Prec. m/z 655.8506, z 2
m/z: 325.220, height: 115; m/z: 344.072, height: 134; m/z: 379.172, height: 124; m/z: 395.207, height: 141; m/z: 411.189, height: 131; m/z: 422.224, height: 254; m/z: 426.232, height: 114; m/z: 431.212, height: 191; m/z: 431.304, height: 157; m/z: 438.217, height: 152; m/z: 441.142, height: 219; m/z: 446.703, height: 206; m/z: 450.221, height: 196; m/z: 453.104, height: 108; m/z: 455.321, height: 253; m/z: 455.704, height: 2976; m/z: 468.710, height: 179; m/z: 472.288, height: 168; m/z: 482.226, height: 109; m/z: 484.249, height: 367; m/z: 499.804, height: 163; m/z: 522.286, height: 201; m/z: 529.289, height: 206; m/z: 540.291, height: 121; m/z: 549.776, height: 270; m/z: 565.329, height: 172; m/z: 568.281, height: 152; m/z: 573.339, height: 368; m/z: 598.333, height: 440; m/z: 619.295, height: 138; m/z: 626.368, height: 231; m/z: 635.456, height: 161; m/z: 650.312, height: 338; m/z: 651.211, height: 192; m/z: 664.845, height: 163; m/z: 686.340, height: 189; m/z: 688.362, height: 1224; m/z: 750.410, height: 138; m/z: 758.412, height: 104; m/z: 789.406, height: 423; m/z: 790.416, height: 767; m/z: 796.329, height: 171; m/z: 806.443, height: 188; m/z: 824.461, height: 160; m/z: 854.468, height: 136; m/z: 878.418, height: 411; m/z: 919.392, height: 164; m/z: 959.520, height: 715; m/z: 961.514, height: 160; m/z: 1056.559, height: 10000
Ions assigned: y10 at 1056.559, y6 at 688.362, y9 at 959.520, y7 at 789.406, y5 at 573.339, b5 at 522.286, internal-LTDT at 431.212, y4 at 472.288, y7^2 at 395.207
Best hit: [+26.0157]-DIPGLTDTTVPR
Assignment confidence: 75%
Other possibilities: none
Observed mass: 1309.687 Da

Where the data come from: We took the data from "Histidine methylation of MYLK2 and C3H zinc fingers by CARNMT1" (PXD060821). The study's record names Caenorhabditis elegans and Homo sapiens. The study characterises CARNMT1 as a protein histidine methyltransferase and identifies its cellular substrates. Extracts, subcellular fractions and GFP-Trap purified RNF113A-GFP from wild-type and CARNMT1 knockout HEK293-derived Flp-In T-REx cells were analysed by protein mass spectrometry to find histidine methylation present in wild type but missing in knockout cells. The enzyme used for digestion was trypsin. Data acquired on timsTOF Pro.